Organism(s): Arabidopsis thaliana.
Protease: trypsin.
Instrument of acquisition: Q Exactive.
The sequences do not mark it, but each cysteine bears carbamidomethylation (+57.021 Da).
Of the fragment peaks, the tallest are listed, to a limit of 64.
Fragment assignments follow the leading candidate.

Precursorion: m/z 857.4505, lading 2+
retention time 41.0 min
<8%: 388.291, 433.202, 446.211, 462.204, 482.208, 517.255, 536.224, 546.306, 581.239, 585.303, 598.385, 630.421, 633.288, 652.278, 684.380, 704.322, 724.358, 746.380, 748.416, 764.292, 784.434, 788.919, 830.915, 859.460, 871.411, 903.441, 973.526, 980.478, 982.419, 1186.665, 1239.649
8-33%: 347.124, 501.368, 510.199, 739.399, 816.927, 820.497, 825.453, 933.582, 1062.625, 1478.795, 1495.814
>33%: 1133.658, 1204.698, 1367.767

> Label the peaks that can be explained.
m/z 388.291: y3
m/z 630.421: y5
m/z 820.497: y6
m/z 933.582: y7
m/z 1062.625: y8
m/z 1133.658: y9
m/z 1204.698: y10
m/z 1367.767: y11
m/z 684.380: y11²⁺
m/z 1495.814: y12
m/z 748.416: y12²⁺
m/z 510.199: b4
m/z 581.239: b5
m/z 652.278: b6
m/z 1478.795: y12-NH3
m/z 739.399: y12-H2O²⁺
m/z 764.292: b7-NH3
m/z 482.208: a4
m/z 825.453: precursor-CH4SO²⁺

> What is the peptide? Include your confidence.
M(+15.99)AQYAAELW(+3.99)ELLKK
Conf.: 90%
Other contenders: nothing close

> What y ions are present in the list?
y3, y5, y6, y7, y8, y9, y10, y11 and y12.

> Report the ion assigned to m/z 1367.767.
m/z 1367.767 is y11: the last 11 residues (YAAELWELLKK), charge 1+.